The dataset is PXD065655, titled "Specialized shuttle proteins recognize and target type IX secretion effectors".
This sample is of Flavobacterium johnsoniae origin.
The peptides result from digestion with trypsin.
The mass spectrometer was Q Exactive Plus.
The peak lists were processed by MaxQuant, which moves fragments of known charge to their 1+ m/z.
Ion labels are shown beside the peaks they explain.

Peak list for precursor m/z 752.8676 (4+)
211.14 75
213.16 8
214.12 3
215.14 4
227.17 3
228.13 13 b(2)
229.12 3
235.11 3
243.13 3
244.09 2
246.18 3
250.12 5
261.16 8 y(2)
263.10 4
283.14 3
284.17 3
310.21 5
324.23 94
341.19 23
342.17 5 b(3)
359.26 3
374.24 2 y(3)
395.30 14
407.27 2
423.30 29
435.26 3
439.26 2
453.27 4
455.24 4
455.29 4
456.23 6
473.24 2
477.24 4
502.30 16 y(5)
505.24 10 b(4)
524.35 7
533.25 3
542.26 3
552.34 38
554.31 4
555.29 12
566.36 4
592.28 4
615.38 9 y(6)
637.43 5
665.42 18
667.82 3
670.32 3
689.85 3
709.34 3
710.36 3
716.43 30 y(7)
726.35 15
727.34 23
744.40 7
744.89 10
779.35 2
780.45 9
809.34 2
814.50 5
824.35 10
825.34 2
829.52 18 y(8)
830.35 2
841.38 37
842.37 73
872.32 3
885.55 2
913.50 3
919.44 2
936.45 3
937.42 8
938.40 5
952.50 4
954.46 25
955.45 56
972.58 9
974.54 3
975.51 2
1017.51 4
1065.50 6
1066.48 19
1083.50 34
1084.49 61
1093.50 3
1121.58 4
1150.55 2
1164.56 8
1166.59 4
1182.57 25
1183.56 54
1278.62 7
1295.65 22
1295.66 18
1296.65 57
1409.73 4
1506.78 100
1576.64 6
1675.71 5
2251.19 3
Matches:
1. NINYPN[Deamidated]DSEDNVKEFADNVITIGAINK, probability 30%
2. NINYPNDSEDN[Deamidated]VKEFADNVITIGAINK, probability 30%
3. NINYPNDSEDNVKEFADN[Deamidated]VITIGAINK, probability 25%
4. NINYPNDSEDNVKEFADNVITIGAINK selected as M+1, probability 5%